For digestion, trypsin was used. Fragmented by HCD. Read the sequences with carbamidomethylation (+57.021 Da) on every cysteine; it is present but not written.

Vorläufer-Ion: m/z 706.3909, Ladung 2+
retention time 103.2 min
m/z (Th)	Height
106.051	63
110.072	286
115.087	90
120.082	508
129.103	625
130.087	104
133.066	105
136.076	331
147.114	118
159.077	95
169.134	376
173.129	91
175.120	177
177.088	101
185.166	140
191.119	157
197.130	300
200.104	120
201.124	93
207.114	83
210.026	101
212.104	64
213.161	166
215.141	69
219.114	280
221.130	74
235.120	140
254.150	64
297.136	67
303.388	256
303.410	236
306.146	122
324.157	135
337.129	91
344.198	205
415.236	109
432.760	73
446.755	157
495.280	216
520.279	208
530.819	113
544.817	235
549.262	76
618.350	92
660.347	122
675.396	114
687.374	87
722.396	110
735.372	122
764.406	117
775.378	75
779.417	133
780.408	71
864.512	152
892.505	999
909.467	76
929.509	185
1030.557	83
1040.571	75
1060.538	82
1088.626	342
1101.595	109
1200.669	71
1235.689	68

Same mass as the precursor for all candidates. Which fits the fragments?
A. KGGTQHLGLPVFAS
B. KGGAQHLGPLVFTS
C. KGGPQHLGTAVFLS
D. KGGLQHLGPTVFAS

A = KGGTQHLGLPVFAS. b and y ions that find a matching peak: 14 for A, 1 for B, 1 for C and 8 for D.

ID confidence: very high, 99%
Ions assigned:
ion	m/z
y1	106.051
H immonium	110.072
F immonium	120.082
y2-H2O	159.077
y2	177.088
y3-H2O	306.146
y3	324.157
b4	344.198
PVFA internal	415.236
b9(2+)	446.755
b10(2+)	495.280
y5	520.279
b11(2+)	544.817
b12(2+)	618.350
b7	722.396
b8	779.417
a9	864.512
b9	892.505
b11	1088.626
b12	1235.689